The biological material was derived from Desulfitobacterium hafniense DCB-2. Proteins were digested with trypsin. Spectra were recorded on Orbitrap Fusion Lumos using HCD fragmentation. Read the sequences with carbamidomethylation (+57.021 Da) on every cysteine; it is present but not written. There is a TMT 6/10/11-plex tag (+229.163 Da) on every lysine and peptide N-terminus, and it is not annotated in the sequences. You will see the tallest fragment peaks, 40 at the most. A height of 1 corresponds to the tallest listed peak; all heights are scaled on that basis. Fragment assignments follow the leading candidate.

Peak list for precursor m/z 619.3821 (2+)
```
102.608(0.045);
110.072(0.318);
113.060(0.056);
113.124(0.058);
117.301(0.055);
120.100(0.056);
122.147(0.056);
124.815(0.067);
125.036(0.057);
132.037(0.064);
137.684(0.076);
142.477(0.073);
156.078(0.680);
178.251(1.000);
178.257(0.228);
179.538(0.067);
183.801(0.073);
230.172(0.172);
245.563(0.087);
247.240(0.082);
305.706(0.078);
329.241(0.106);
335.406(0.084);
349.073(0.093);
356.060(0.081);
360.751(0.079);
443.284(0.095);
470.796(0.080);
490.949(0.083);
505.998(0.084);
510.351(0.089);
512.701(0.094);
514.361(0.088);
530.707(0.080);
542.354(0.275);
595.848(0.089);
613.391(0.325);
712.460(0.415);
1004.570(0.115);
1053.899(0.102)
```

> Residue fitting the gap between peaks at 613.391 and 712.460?
The step is 99.069; valine (V) has residue mass 99.068 and matches it.

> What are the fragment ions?
- 156.078: y1+ +H
- 329.241: b1+ +V
- 443.284: b2+ +N
- 542.354: b3+ +V
- 613.391: b4+ +A
- 712.460: b5+ +V
- 514.361: a3+
- 110.072: imm H
- 230.172: cleaved tag

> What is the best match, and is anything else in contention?
VNVAVISGLH
Confidence: confident

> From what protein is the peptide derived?
Hydrogenase, Fe-only (Dhaf_2037, B8FRF9), residues 948 to 957.

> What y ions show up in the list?
y1.

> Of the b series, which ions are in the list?
b1, b2, b3, b4 and b5.